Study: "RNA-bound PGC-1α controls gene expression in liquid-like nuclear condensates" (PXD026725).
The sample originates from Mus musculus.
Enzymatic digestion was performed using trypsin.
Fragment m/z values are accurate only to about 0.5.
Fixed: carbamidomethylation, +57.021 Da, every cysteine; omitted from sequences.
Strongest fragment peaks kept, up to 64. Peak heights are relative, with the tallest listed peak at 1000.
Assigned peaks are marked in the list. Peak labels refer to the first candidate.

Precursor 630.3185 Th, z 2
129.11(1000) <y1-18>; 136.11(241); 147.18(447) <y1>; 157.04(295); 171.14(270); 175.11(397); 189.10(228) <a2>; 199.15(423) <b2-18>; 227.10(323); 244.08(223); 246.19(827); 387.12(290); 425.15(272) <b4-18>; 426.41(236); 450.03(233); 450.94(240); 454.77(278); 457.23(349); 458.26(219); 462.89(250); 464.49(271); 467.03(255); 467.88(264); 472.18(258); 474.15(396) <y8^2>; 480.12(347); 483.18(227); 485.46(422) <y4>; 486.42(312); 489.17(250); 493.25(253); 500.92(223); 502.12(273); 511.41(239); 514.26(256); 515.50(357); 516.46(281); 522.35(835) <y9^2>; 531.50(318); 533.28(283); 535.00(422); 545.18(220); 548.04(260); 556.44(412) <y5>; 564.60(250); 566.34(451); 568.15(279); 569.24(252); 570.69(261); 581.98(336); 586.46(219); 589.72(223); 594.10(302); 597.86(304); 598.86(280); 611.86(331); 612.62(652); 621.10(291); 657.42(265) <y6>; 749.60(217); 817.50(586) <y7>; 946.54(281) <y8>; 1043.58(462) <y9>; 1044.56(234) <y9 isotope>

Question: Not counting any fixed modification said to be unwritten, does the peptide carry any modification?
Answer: No, nothing to report.

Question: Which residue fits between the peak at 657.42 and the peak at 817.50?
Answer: Subtraction gives 160.08, which matches the residue mass of cysteine (C) with carbamidomethylation (160.03).

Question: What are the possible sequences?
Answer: TDPECTAPLKK
Confidence in the match: high, 99%

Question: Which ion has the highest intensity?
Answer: The ion y1-18 gives the peak at m/z 129.11; it corresponds to the last residue (K), charge 1+ after loss of water.